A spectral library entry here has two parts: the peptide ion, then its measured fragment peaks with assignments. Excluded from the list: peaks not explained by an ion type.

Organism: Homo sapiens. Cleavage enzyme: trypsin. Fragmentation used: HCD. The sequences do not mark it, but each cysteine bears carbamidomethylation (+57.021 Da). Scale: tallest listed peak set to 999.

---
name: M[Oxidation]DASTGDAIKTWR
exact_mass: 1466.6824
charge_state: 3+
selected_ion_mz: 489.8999
peaks:
  171.074: 73  # ST-H2O internal
  175.119: 209  # y_1+
  189.086: 133  # ST internal
  199.071: 88  # b_2-CH4SO+
  244.091: 125  # GDA internal
  263.068: 430  # b_2+
  295.670: 116  # y_4++
  334.105: 131  # b_3+
  387.733: 471  # y_6++
  462.246: 946  # y_3+
  468.567: 701  # precursor-CH4SO+++
  473.760: 663  # y_8++
  524.281: 785  # y_9++
  567.797: 999  # y_10++
  590.340: 902  # y_4+
  603.319: 455  # y_11++
  660.825: 165  # y_12++
  703.419: 238  # y_5+
  774.459: 240  # y_6+
  928.491: 139  # y_8-H2O+
  946.510: 418  # y_8+
  1047.566: 170  # y_9+
Confidence: high

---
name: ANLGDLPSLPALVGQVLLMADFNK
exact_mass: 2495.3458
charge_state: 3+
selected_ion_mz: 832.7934
peaks:
  101.071: 155  # immonium Q
  104.053: 111  # immonium M
  120.081: 999  # immonium F
  129.102: 455  # y_1-H2O+
  130.087: 116  # y_1-NH3+
  147.113: 223  # y_1+
  171.113: 119  # LG internal
  185.164: 104  # LV-CO internal
  186.088: 433  # b_2+
  201.124: 167  # SL internal
  211.144: 106  # LP internal
  213.160: 230  # LV internal
  228.133: 168  # NL internal
  229.119: 151  # DL internal
  261.157: 130  # y_2+
  285.158: 103  # NLG internal
  408.229: 107  # y_3+
  567.275: 107  # b_6-NH3+
  584.304: 103  # b_6+
  594.292: 167  # y_5+
  725.320: 214  # y_6+
  838.413: 475  # y_7+
  881.466: 142  # b_9+
  951.493: 588  # y_8+
  1050.577: 132  # y_9+
  1162.653: 113  # b_12+
  1235.631: 395  # y_11+
  1447.781: 127  # y_13+
Confidence: high

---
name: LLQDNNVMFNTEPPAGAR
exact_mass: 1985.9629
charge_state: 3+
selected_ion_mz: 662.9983
peaks:
  101.071: 60  # immonium Q
  102.055: 47  # immonium E
  104.053: 96  # immonium M
  120.081: 261  # immonium F
  175.119: 107  # y_1+
  198.087: 57  # NT-H2O internal
  199.180: 182  # a_2+
  203.103: 35  # TE-CO internal
  216.098: 56  # NT internal
  226.118: 34  # PAG internal
  227.175: 64  # b_2+
  230.079: 20  # DN internal
  231.097: 42  # TE internal
  236.137: 61  # y_5++
  242.150: 72  # LQ internal
  262.119: 54  # FN internal
  284.664: 312  # y_6++
  345.158: 95  # NVM internal
  470.260: 19  # b_4+
  471.269: 147  # y_5+
  551.295: 65  # y_6-NH3+
  568.321: 999  # y_6+
  697.364: 97  # y_7+
  698.355: 69  # b_6+
  780.391: 68  # b_7-NH3+
  797.412: 63  # b_7+
  798.411: 113  # y_8+
  1042.490: 52  # y_10-NH3+
  1059.513: 45  # y_10+
  1173.542: 22  # y_11-NH3+
Confidence: high

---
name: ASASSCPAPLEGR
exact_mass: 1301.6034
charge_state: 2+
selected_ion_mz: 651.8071
peaks:
  102.055: 19  # immonium E
  131.082: 60  # a_2+
  133.043: 75  # immonium C(cam)
  141.066: 61  # b_2-H2O+
  141.102: 21  # PA-CO internal
  159.077: 134  # b_2+
  169.098: 53  # PA internal
  175.119: 47  # y_1+
  212.103: 156  # b_3-H2O+
  228.098: 65  # SAS-H2O internal
  230.114: 60  # b_3+
  232.141: 108  # y_2+
  246.108: 22  # SAS internal
  248.070: 19  # SC internal
  289.151: 14  # a_4+
  299.135: 55  # b_4-H2O+
  317.147: 63  # b_4+
  361.185: 14  # y_3+
  370.210: 19  # y_7++
  386.168: 61  # b_5-H2O+
  404.176: 21  # b_5+
  450.224: 104  # y_8++
  546.202: 16  # b_6-H2O+
  571.320: 249  # y_5+
  642.355: 47  # y_6+
  642.805: 22  # precursor-H2O++
  739.408: 999  # y_7+
  899.442: 215  # y_8+
  986.471: 185  # y_9+
  1073.505: 143  # y_10+
  1144.543: 37  # y_11+
Confidence: fairly high